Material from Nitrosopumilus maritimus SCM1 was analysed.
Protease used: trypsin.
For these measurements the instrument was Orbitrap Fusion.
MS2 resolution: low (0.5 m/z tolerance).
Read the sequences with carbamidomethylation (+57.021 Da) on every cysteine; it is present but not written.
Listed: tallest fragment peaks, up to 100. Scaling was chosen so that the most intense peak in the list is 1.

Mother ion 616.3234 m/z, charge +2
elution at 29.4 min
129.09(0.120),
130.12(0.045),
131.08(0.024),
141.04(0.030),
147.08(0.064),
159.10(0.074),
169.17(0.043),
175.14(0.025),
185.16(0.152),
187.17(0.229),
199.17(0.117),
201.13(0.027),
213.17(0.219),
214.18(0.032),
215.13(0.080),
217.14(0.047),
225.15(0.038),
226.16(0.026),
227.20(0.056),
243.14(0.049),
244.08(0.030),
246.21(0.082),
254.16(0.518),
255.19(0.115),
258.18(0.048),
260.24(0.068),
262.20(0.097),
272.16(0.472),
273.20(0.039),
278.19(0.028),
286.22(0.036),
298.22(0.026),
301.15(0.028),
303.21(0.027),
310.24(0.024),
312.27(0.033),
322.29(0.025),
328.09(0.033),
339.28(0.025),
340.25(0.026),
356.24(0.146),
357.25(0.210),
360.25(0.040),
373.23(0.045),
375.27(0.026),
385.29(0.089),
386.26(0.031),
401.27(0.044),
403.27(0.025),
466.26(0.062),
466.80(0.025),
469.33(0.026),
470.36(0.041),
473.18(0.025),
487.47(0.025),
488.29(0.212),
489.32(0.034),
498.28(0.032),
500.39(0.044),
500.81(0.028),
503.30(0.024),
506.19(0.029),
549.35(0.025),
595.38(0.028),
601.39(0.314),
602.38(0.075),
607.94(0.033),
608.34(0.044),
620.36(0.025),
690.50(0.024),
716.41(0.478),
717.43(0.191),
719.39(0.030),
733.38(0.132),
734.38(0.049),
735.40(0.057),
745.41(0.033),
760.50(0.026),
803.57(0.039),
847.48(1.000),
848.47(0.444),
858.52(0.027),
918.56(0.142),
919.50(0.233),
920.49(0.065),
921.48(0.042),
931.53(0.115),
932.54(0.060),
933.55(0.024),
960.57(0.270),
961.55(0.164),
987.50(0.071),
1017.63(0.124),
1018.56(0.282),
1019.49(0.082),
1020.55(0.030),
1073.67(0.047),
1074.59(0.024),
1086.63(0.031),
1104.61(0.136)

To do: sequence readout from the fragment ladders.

Converting the precursor at m/z 616.3234 (2+) to neutral mass gives 1230.632 Da.

y ladder, starting at 19.018 for water plus a proton, read from the C-terminus:
y1 175.14: +156.12 = R
y3 401.27: +226.13 = tentatively E + P, or L/I + L/I, order unknown
y4 488.29: +87.02 = S
y5 601.39: +113.10 = L/I
y6 716.41: +115.02 = D
y7 847.48: +131.07 = M
y8 960.57: +113.09 = L/I
y9 1073.67: +113.10 = L/I
Subtract the last y ion from the whole peptide (MH+): 157.97 = tentatively A + S, or G + T, order unknown

b series, N-terminal residue first, counted from a proton (1.007):
b2 159.10: +158.09 = tentatively A + S, or G + T, order unknown
b4 385.29: +226.19 = tentatively E + P, or L/I + L/I, order unknown

From these steps alone: <158.09>LLMDLS<226.13>R. L stands for leucine or isoleucine, which have the same mass.

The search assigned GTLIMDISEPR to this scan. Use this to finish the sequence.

- GT: calculated 158.069, observed 158.09
- EP: calculated 226.095, observed 226.13
Its calculated mass is 1230.628 Da, and the precursor gives 1230.632.

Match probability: 99%
Assignments:
847.48  y7
254.16  b3-H2O or y2-H2O
716.41  y6
272.16  b3 or y2
848.47  y7 M+1
601.39  y5
960.57  y8
488.29  y4
357.25  a4
717.43  y6 M+1
961.55  y8 M+1
385.29  b4
602.38  y5 M+1
159.10  b2
1073.67  y9
401.27  y3
470.36  y4-H2O
489.32  y4 M+1
498.28  b5-H2O
386.26  b4 M+1
141.04  b2-H2O
175.14  y1
1074.59  y9 M+1